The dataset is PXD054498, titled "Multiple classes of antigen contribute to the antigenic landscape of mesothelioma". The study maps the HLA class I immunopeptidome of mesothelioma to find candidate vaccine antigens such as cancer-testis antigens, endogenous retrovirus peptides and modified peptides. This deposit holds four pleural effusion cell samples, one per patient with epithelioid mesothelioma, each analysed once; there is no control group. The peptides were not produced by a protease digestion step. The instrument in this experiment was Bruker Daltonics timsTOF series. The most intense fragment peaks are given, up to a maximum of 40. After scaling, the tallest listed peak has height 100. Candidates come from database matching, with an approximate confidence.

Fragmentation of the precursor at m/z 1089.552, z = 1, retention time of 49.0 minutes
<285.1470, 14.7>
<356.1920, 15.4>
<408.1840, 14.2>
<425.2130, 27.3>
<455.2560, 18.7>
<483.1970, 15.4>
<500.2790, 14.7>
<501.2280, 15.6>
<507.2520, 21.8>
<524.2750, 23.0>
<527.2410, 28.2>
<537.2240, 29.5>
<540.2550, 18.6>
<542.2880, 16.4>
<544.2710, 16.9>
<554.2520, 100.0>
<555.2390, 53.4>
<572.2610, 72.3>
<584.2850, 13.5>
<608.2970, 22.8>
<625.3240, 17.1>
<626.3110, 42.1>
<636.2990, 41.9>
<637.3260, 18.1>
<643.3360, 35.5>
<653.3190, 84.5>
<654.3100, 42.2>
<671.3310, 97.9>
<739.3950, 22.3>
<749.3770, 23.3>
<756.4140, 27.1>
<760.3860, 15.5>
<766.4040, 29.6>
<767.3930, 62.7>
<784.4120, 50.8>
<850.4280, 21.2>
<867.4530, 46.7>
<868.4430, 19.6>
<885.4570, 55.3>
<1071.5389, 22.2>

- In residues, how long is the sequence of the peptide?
  The peptide has 10 residues.

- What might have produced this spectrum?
  ESIGNAVLTW 99%

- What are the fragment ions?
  {"760.3860": "y7", "501.2280": "b5", "572.2610": "b6", "671.3310": "b7", "784.4120": "b8", "885.4570": "b9", "500.2790": "y4-H2O", "554.2520": "b6-H2O", "555.2390": "b6-NH3", "653.3190": "b7-H2O", "654.3100": "b7-NH3", "766.4040": "b8-H2O", "767.3930": "b8-NH3", "867.4530": "b9-H2O", "868.4430": "b9-NH3", "544.2710": "a6", "643.3360": "a7", "756.4140": "a8", "1071.5389": "parent-H2O", "356.1920": "int. IGNA"}